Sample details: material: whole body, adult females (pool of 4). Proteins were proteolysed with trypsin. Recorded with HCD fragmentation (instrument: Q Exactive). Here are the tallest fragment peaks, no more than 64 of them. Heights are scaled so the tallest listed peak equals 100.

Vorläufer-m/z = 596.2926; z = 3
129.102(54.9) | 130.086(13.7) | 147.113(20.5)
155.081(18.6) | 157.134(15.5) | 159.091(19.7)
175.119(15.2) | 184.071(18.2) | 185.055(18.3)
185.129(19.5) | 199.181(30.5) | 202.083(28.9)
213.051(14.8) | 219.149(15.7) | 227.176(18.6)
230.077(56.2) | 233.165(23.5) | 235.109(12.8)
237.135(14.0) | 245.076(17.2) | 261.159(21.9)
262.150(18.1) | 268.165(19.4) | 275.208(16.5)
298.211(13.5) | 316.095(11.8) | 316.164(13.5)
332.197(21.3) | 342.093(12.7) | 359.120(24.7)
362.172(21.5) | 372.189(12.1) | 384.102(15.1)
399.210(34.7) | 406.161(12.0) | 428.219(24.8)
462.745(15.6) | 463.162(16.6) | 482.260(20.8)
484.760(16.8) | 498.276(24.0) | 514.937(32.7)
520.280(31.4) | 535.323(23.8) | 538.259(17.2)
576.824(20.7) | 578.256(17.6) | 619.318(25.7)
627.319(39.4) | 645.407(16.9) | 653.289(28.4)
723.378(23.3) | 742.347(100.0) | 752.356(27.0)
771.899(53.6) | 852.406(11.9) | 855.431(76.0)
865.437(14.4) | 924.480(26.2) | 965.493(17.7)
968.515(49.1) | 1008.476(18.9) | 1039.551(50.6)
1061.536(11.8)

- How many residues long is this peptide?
  15 residues long.

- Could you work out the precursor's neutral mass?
  First m/z − 1.00728, then × 3: 1785.856 Da.

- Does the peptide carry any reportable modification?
  No, nothing to report.

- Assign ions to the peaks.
  175.119 -> y1, 262.150 -> y2, 399.210 -> y3, 498.276 -> y4, 627.319 -> y5, 742.347 -> y6, 855.431 -> y7, 428.219 -> y7²⁺, 968.515 -> y8, 484.760 -> y8²⁺, 1039.551 -> y9, 520.280 -> y9²⁺, 576.824 -> y10²⁺, 230.077 -> b2, 359.120 -> b3, 213.051 -> b2-NH3, 342.093 -> b3-NH3, 202.083 -> a2, 157.134 -> internal LA-CO, 185.129 -> internal LA, 199.181 -> internal LI-CO, 227.176 -> internal LI, 233.165 -> internal FL-CO, 245.076 -> internal DE, 261.159 -> internal FL, 298.211 -> internal LAL, 332.197 -> internal FLA, 406.161 -> internal EEF

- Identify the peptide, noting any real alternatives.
  NDEEFLALIDEVHSR
ID confidence: 99%
Probable second peptide in the scan: VHPVVLFQIVDAYER (3+), giving 237.135 -> b2, 538.259 -> y4, 645.407 -> b6, 653.289 -> y5, 752.356 -> y6, 865.437 -> y7